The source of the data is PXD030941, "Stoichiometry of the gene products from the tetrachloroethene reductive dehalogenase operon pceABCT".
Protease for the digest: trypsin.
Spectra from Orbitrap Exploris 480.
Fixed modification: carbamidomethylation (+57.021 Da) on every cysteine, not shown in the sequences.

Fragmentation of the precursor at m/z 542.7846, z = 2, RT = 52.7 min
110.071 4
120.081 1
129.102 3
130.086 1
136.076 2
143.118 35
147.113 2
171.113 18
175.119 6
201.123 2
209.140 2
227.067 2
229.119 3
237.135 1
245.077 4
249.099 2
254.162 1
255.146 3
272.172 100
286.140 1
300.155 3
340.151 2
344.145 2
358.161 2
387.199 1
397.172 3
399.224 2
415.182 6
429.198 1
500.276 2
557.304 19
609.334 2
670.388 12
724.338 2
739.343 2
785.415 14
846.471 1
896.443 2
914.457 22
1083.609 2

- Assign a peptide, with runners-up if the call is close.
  {"AVEDLGIDPR": "99%"}

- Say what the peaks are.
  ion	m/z
y1	175.119
y2	272.172
y3	387.199
y5	557.304
y6	670.388
y7	785.415
y8	914.457
b2	171.113
b3	300.155
b4	415.182
y2-H2O	254.162
y2-NH3	255.146
y8-H2O	896.443
b4-H2O	397.172
a2	143.118
int VE-CO	201.123
int ED-H2O	227.067
int VE	229.119
int ED	245.077
int DLG	286.140
int EDL-H2O	340.151
int VED	344.145
int EDL	358.161
int DLGI	399.224

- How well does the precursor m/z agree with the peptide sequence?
  With a calculated m/z of 542.7853, the error comes to -1.3 ppm.